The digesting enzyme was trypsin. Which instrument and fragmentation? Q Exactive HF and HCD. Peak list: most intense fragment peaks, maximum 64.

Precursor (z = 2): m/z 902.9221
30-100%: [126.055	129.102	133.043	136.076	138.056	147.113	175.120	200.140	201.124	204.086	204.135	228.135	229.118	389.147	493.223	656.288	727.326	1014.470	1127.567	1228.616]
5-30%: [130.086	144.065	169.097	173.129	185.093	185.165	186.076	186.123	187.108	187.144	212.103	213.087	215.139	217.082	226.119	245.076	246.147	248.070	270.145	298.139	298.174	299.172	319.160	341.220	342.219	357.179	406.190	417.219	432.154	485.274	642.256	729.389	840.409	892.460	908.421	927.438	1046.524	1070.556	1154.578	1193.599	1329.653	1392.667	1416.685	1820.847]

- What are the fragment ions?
  201.12 (a2), 1014.47 (y10), 133.04 (imm C(cam)), 493.22 (y5), 129.10 (y1-H2O), 727.33 (y7), 229.12 (b2), 656.29 (y6), 1228.62 (y12), 389.15 (b3), 136.08 (imm Y), 147.11 (y1), 1127.57 (y11), 204.14 (y2), 186.12 (y2-H2O), 215.14 (int. TI), 840.41 (y8), 1416.69 (y14), 248.07 (int. C[Carbamidomethyl]S), 1329.65 (y13), 927.44 (y9), 319.16 (y3), 130.09 (y1-NH3), 187.14 (int. TI-CO), 406.19 (y4), 187.11 (y2-NH3)

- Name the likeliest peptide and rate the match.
  DIC[Carbamidomethyl]STTISSIAYSSDGK [99%]

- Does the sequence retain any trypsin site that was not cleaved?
  No missed cleavages.

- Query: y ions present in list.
  y1, y2, y3, y4, y5, y6, y7, y8, y9, y10, y11, y12, y13 and y14.

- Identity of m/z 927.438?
  mz=927.438; ion=y9; description=the last 9 residues (SIAYSSDGK), charge 1+